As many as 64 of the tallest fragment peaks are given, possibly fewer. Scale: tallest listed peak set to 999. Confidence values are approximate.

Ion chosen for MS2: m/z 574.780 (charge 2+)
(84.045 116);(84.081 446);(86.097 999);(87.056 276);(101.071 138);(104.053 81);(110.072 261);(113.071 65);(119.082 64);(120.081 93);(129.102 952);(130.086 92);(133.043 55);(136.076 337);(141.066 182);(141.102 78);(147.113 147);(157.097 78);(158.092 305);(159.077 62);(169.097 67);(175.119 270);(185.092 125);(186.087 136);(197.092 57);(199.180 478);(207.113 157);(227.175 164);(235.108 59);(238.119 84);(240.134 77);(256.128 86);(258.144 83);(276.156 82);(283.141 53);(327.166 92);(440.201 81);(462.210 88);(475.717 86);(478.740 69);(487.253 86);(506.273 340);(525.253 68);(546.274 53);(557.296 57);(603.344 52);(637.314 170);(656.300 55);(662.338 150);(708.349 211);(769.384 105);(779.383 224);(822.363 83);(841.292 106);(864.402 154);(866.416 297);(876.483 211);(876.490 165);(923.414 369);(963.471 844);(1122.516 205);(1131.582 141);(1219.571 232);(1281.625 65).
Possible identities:
  NAPSAAMPYAR - 99%
Modifications: none
Formula: C49H77N15O15S
Theoretical neutral mass: 1147.5444 Da
Share of listed intensity explained: 33%
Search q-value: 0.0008
Protein match: Angiotensin-converting enzyme (NEMVEDRAFT_v1g240958, A7RVF2)
Measured neutral mass: 1147.545 Da
Cleavage: one end was not made by the enzyme
Residues whose order the peaks leave open: N1-A2, P8-A10
Assigned peaks:
(84.045 116) <unassigned>;(84.081 446) <unassigned>;(86.097 999) <unassigned>;(87.056 276) <a1>;(101.071 138) <unassigned>;(104.053 81) <immonium M>;(110.072 261) <unassigned>;(113.071 65) <unassigned>;(119.082 64) <unassigned>;(120.081 93) <unassigned>;(129.102 952) <unassigned>;(130.086 92) <unassigned>;(133.043 55) <unassigned>;(136.076 337) <immonium Y>;(141.066 182) <unassigned>;(141.102 78) <unassigned>;(147.113 147) <unassigned>;(157.097 78) <unassigned>;(158.092 305) <a2>;(159.077 62) <unassigned>;(169.097 67) <unassigned>;(175.119 270) <y1>;(185.092 125) <unassigned>;(186.087 136) <b2>;(197.092 57) <unassigned>;(199.180 478) <unassigned>;(207.113 157) <unassigned>;(227.175 164) <unassigned>;(235.108 59) <unassigned>;(238.119 84) <APS-H2O internal>;(240.134 77) <unassigned>;(256.128 86) <APS internal>;(258.144 83) <unassigned>;(276.156 82) <unassigned>;(283.141 53) <b3>;(327.166 92) <APSA internal>;(440.201 81) <unassigned>;(462.210 88) <unassigned>;(475.717 86) <unassigned>;(478.740 69) <unassigned>;(487.253 86) <unassigned>;(506.273 340) <y4>;(525.253 68) <unassigned>;(546.274 53) <unassigned>;(557.296 57) <unassigned>;(603.344 52) <unassigned>;(637.314 170) <y5>;(656.300 55) <unassigned>;(662.338 150) <unassigned>;(708.349 211) <y6>;(769.384 105) <unassigned>;(779.383 224) <y7>;(822.363 83) <unassigned>;(841.292 106) <unassigned>;(864.402 154) <unassigned>;(866.416 297) <y8>;(876.483 211) <unassigned>;(876.490 165) <unassigned>;(923.414 369) <unassigned>;(963.471 844) <y9>;(1122.516 205) <unassigned>;(1131.582 141) <unassigned>;(1219.571 232) <unassigned>;(1281.625 65) <unassigned>.

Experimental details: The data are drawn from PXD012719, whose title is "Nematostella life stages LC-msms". Biological source: Nematostella vectensis. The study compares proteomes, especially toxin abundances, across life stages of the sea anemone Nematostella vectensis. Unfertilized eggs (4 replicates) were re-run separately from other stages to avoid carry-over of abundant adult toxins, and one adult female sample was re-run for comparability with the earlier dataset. The peptides result from digestion with trypsin. The data come from Q Exactive. Where isotope peaks gave a fragment's charge, it was converted to its singly charged m/z.